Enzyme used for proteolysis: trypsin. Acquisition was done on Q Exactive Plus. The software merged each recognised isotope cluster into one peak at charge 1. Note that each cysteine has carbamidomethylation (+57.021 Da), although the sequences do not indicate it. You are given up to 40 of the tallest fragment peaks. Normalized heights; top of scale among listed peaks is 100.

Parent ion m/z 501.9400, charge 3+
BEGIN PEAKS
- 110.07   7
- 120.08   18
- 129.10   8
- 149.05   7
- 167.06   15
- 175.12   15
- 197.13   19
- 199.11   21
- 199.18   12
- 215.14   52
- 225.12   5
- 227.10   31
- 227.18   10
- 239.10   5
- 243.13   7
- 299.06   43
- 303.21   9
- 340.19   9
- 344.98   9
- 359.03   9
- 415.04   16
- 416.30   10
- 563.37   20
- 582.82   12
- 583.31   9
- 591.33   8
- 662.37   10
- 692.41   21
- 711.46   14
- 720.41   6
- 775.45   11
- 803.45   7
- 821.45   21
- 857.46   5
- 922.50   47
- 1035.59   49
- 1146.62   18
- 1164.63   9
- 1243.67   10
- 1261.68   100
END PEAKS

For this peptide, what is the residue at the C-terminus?
That is arginine (R).

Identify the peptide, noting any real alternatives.
ELPELTEEFIKR
How sure: 0.99

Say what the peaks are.
120.08 Imm-F, 175.12 y_1, 199.11 int PE-CO, 215.14 a_2, 225.12 b_2-H2O, 227.10 int PE, 243.13 b_2, 303.21 y_2, 340.19 b_3, 416.30 y_3, 563.37 y_4, 582.82 y_9 2+, 692.41 y_5, 821.45 y_6, 922.50 y_7, 1035.59 y_8, 1146.62 y_9-H2O, 1164.63 y_9, 1243.67 y_10-H2O, 1261.68 y_10

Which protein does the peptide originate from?
Trigger factor (tig, A0AB37VSJ5), residues 244 to 255; the same sequence is also encoded elsewhere (other genes: 1).

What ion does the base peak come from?
That peak, m/z 1261.68, is y_10: the last 10 residues (PELTEEFIKR), charge 1+.

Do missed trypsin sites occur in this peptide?
The chain stayed uncut after K11, which makes 1.